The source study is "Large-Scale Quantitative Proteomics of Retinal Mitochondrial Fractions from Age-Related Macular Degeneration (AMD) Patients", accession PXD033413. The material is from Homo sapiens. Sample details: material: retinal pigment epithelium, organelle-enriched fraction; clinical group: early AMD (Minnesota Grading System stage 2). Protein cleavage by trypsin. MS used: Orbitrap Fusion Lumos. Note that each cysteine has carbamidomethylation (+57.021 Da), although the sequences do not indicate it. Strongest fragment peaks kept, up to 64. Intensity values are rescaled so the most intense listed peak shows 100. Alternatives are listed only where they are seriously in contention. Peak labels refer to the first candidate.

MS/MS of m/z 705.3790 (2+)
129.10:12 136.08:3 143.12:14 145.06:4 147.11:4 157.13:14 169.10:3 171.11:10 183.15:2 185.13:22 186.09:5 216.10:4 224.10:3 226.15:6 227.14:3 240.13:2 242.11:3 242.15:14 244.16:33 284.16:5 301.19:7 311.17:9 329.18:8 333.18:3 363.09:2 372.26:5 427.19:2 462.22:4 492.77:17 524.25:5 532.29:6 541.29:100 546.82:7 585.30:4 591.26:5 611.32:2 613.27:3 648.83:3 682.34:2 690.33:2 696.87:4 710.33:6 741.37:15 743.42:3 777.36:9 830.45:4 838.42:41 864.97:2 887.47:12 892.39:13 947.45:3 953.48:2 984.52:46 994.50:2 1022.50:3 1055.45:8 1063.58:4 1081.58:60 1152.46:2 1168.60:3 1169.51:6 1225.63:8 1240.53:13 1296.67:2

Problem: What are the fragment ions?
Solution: 147.11 y1, 244.16 y2, 372.26 y3, 743.42 y6, 830.45 y7, 887.47 y8, 984.52 y9, 492.77 y9++, 1081.58 y10, 541.29 y10++, 1168.60 y11, 1225.63 y12, 1296.67 y13, 648.83 y13++, 185.13 b2, 242.15 b3, 329.18 b4, 129.10 y1-H2O, 226.15 y2-H2O, 227.14 y2-NH3, 1063.58 y10-H2O, 532.29 y10-H2O++, 311.17 b4-H2O, 157.13 a2, 301.19 a4, 696.87 precursor-NH3++, 145.06 GS internal, 186.09 GQ internal, 216.10 AGS internal, 224.10 GSP-H2O internal, 242.11 GSP internal, 427.19 PGSGQ internal, 524.25 PPGSGQ internal, 613.27 PGSGQW internal

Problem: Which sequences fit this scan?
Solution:
  LAGSPPGSGQWKPK, firm
Probable second peptide in the scan: AVANYDSVEEGEK [z=2] - 171.11 b2, 333.18 y3, 462.22 y4, 591.26 y5, 690.33 y6, 777.36 y7, 892.39 y8, 1055.45 y9, 1240.53 y11